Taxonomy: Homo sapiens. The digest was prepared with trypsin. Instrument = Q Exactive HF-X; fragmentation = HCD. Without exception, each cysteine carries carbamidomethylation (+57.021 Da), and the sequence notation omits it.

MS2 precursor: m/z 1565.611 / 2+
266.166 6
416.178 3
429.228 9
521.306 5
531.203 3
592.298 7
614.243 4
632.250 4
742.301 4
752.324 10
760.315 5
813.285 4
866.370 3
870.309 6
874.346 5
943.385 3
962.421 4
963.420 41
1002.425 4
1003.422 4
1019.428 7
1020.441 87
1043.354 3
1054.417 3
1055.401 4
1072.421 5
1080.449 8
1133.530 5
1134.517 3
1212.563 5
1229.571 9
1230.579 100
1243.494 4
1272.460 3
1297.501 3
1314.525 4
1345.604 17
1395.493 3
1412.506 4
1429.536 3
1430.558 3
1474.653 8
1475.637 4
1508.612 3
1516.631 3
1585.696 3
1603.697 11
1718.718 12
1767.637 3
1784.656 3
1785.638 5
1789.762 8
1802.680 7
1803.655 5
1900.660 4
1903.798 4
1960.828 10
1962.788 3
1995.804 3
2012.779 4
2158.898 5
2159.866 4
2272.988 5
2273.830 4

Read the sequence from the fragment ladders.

Precursor (2+) at m/z 1565.611: neutral mass 3129.207 Da.

Take water plus a proton (19.018) as the start and read the y series from the C-terminus:
y(n) 266.166: +247.148 = an unassigned stretch
y(n) 429.228: +163.062 = Y
y(n) 592.298: +163.070 = Y
y(n) 752.324: +160.026 = C(+57.02)
y(n) 866.370: +114.046 = N
y(n) 963.420: +97.050 = P
y(n) 1020.441: +57.021 = G
y(n) 1133.530: +113.089 = L/I
y(n) 1230.579: +97.049 = P
y(n) 1345.604: +115.025 = D
y(n) 1474.653: +129.049 = E
y(n) 1603.697: +129.044 = E
y(n) 1718.718: +115.021 = D
y(n) 1789.762: +71.044 = A
y(n) 1903.798: +114.036 = N
y(n) 1960.828: +57.030 = G
Interval from the last y ion to the full peptide (MH+): 1169.39 = an unassigned stretch

b ladder as read from the N-terminus, with a proton (1.007) as the base:
b(n) 416.178: +415.171 = an unassigned stretch
b(n) 531.203: +115.025 = D
b(n) 632.250: +101.047 = T
b(n) 760.315: +128.065 = Q
b(n) 874.346: +114.031 = N
b(n) 1412.506: +538.160 = an unassigned stretch
b(n) 1785.638: +373.132 = an unassigned stretch
b(n) 1900.660: +115.022 = D

Given the precursor mass, the b ion at 874.346 and the y ion at 1960.828 break bonds that are 296.05 apart: an unassigned stretch

Partial sequence: [gap 415.171]DTQN[gap 296.05]GNADEEDPLGPNCYY[gap 247.148]. Mass does not tell L from I, so L stands for either.

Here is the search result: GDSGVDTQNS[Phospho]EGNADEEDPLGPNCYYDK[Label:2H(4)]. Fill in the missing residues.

GDSGV accounts for the 415.171 gap (calc. 415.170).
S[Phospho]E accounts for the 296.05 gap (calc. 296.041).
DK[Label:2H(4)] accounts for the 247.148 gap (calc. 247.147).
Peptide mass: 3129.197 Da (calculated).

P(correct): 99%
Assigned peaks: 266.17 -> y(2) | 416.18 -> b(5) | 429.23 -> y(3) | 531.20 -> b(6) | 592.30 -> y(4) | 614.24 -> b(7)-H2O | 632.25 -> b(7) | 742.30 -> b(8)-H2O | 752.32 -> y(5) | 760.32 -> b(8) | 813.29 -> internal PNCYYD | 866.37 -> y(6) | 874.35 -> b(9) | 943.39 -> b(10)-H3PO4 | 963.42 -> y(7) | 1002.43 -> y(8)-H2O | 1003.42 -> y(8)-NH3 | 1020.44 -> y(8) | 1072.42 -> b(11)-H3PO4 | 1133.53 -> y(9) | 1212.56 -> y(10)-H2O | 1230.58 -> y(10) | 1243.49 -> b(13)-H3PO4 | 1314.53 -> b(14)-H3PO4 | 1345.60 -> y(11) | 1395.49 -> b(14)-NH3 | 1412.51 -> b(14) | 1429.54 -> b(15)-H3PO4 | 1474.65 -> y(12) | 1516.63 -> prec-H3PO4^2 | 1585.70 -> y(13)-H2O | 1603.70 -> y(13) | 1718.72 -> y(14) | 1785.64 -> b(17) | 1789.76 -> y(15) | 1802.68 -> b(18)-H3PO4 | 1900.66 -> b(18) | 1903.80 -> y(16) | 1960.83 -> y(17) | 2012.78 -> b(20)-H3PO4 | 2158.90 -> y(19)-H3PO4